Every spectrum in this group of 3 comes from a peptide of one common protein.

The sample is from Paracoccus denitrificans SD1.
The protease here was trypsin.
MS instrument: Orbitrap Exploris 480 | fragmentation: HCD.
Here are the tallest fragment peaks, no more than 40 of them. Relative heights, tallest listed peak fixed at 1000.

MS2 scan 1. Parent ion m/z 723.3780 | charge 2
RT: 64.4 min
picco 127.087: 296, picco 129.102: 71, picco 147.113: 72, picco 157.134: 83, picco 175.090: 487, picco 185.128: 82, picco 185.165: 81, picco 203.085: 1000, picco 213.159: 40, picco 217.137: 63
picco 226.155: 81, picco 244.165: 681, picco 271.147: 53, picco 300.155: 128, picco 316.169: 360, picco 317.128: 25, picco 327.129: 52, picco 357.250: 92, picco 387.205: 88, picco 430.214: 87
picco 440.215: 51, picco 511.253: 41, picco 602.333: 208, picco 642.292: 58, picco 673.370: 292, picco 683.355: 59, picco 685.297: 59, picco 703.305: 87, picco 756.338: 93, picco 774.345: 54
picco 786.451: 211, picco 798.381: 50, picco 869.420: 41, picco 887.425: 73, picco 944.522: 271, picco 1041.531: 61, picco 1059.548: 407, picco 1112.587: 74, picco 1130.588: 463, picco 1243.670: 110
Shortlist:
1. AMIADGTIAGGMIPK (high)
Fragment assignments: y1 147.113 | y2 244.165 | y3 357.250 | y6 602.333 | y7 673.370 | y8 786.451 | y10 944.522 | y11 1059.548 | y12 1130.588 | y13 1243.670 | b2 203.085 | b3 316.169 | b4 387.205 | y1-H2O 129.102 | y2-H2O 226.155 | y11-H2O 1041.531 | b7-H2O 642.292 | a2 175.090 | internal-IA-CO 157.134 | internal-IA 185.128 | internal-IAD 300.155 | internal-AGGM 317.128

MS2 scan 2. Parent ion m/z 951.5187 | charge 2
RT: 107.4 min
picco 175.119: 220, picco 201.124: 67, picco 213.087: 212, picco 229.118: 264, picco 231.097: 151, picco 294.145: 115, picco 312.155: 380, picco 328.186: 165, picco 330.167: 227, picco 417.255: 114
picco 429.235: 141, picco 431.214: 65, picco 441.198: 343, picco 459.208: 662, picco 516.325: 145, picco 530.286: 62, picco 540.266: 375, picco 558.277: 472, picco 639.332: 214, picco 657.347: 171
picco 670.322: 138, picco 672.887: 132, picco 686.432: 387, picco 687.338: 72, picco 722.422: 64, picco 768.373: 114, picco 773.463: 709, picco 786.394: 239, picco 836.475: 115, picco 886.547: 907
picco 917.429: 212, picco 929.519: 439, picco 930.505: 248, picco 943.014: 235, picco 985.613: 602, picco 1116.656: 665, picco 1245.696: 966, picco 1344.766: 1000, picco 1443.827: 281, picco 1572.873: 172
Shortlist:
1. ETVEVVEMVLSGLVNKR (high)
Fragment assignments: y1 175.119 | y3 417.255 | y4 516.325 | y6 686.432 | y7 773.463 | y8 886.547 | y9 985.613 | y10 1116.656 | y11 1245.696 | y12 1344.766 | y12^2 672.887 | y13 1443.827 | y13^2 722.422 | y14 1572.873 | y15^2 836.475 | b2 231.097 | b3 330.167 | b4 459.208 | b5 558.277 | b6 657.347 | b7 786.394 | b8 917.429 | b2-H2O 213.087 | b3-H2O 312.155 | b4-H2O 441.198 | b5-H2O 540.266 | b6-H2O 639.332 | b7-H2O 768.373 | a4 431.214 | a5 530.286 | parent-NH3^2 943.014 | internal-TV 201.124 | internal-VE 229.118 | internal-VEV 328.186 | internal-TVEV 429.235

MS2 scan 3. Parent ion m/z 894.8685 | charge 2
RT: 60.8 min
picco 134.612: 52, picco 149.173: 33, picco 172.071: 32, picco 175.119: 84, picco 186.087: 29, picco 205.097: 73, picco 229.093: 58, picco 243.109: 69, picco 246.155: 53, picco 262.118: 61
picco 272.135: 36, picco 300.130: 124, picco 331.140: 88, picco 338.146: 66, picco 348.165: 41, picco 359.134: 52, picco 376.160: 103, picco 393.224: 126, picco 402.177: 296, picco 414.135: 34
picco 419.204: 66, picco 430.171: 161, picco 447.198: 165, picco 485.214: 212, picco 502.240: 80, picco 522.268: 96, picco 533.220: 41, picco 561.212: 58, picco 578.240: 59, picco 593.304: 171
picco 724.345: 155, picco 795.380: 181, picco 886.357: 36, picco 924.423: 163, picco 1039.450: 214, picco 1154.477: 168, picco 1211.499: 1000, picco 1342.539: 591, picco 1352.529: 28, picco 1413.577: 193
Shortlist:
1. FGGNAMGDDEAMAEFAR (high)
Fragment assignments: y1 175.119 | y2 246.155 | y3 393.224 | y4 522.268 | y5 593.304 | y6 724.345 | y7 795.380 | y8 924.423 | y9 1039.450 | y10 1154.477 | y11 1211.499 | y12 1342.539 | y13 1413.577 | b2 205.097 | b3 262.118 | b4 376.160 | b5 447.198 | b6 578.240 | b4-NH3 359.134 | b5-NH3 430.171 | b6-NH3 561.212 | a4 348.165 | a5 419.204 | parent-NH3^2 886.357 | internal-GN 172.071 | internal-NA 186.087 | internal-GGN 229.093 | internal-GNA 243.109 | internal-GGNA 300.130

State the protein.
Acetylglutamate kinase (argB, A1B0E7).

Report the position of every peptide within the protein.
FGGNAMGDDEAMAEFAR (36-52), ETVEVVEMVLSGLVNKR (97-113), AMIADGTIAGGMIPK (231-245).

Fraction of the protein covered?
Coverage by residue: 49 of 304 (16%).